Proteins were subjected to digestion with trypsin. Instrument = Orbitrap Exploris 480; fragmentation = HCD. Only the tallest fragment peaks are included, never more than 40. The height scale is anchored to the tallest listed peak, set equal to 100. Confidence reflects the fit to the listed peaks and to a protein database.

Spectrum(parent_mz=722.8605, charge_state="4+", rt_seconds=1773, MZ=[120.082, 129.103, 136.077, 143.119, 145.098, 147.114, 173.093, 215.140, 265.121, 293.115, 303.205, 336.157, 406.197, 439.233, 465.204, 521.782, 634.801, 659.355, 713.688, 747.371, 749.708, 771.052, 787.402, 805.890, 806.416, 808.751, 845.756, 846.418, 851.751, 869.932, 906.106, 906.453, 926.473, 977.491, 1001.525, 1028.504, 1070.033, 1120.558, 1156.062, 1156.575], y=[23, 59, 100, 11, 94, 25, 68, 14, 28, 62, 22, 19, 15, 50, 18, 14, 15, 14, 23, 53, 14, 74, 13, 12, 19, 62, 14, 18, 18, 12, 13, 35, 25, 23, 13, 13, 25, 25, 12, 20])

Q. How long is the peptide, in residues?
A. 26 residues in total.

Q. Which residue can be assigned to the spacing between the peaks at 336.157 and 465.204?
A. The residue mass of glutamate (E) is 129.043, which matches the gap of 129.047.

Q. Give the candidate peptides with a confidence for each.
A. TAYELATGETLQKVDFEDVRGM(ox)DGVK (prob. 99%)

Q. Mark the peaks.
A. 136.08 immonium Y, 145.10 a(2), 771.05 y(21) 3+, 173.09 b(2), 293.12 int(YE), 808.75 y(22) 3+, 129.10 y(1)-H2O, 747.37 y(20) 3+, 439.23 y(8) 2+, 265.12 int(YE-CO), 1070.03 y(19) 2+, 926.47 y(16) 2+, 1120.56 y(20) 2+, 147.11 y(1), 713.69 y(19) 3+, 120.08 immonium F, 303.21 y(3), 336.16 b(3), 851.75 y(23) 3+, 465.20 b(4), 634.80 y(11) 2+, 406.20 int(YEL), 215.14 int(TL), 906.11 y(24) 3+, 805.89 y(14) 2+, 869.93 y(15) 2+, 1156.06 y(21) 2+

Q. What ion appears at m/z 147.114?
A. mz=147.114; ion=y(1); description=the last residue (K), charge 1+

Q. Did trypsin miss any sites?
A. 2, located after K13 and R20.

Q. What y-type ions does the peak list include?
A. y1, y3, y8, y11, y14, y15, y16, y19, y20, y21, y22, y23 and y24.